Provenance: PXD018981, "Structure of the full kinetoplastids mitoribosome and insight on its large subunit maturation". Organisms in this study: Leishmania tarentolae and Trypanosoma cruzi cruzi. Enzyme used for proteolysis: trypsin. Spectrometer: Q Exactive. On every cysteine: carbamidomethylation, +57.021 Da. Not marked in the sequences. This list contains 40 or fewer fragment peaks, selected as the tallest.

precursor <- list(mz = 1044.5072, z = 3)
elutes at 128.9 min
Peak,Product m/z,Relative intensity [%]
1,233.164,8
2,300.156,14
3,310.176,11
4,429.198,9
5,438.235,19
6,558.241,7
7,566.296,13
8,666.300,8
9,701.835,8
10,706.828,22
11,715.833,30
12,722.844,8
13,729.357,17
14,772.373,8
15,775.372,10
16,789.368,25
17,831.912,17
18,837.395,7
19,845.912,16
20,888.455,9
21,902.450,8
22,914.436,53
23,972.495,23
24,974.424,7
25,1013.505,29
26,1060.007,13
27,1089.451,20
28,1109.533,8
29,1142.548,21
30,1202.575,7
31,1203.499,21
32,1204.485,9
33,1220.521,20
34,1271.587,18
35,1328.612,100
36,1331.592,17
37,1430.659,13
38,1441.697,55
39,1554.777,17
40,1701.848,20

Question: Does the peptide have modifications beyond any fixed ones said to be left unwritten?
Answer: No, there is none to report.

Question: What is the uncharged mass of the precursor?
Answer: From (m/z − 1.00728) × 3 we get 3130.500 Da.

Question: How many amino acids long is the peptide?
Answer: Number of residues: 27.

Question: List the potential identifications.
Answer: ALDEEMERDNKVFILGEEVGQYQGAYK, probability 0.99

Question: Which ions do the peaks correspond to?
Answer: 300.16 b3; 310.18 y2; 429.20 b4; 438.24 y4; 558.24 b5; 566.30 y5; 666.30 b11(2+); 706.83 b12-H2O(2+); 715.83 b12(2+); 729.36 y6; 789.37 b13(2+); 837.40 b14-NH3(2+); 845.91 b14(2+); 902.45 b15(2+); 914.44 y8; 974.42 b8; 1013.51 y9; 1060.01 b18(2+); 1089.45 b9; 1109.53 b19(2+); 1142.55 y10; 1203.50 b10; 1271.59 y11; 1328.61 y12; 1331.59 b11; 1430.66 b12; 1441.70 y13; 1554.78 y14; 1701.85 y15

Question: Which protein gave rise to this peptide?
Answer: Pyruvate dehydrogenase E1 component subunit beta (C3747_20g79, A0A2V2XA32, Trypanosoma cruzi), residues 31 to 57 (shared; other genes: 1).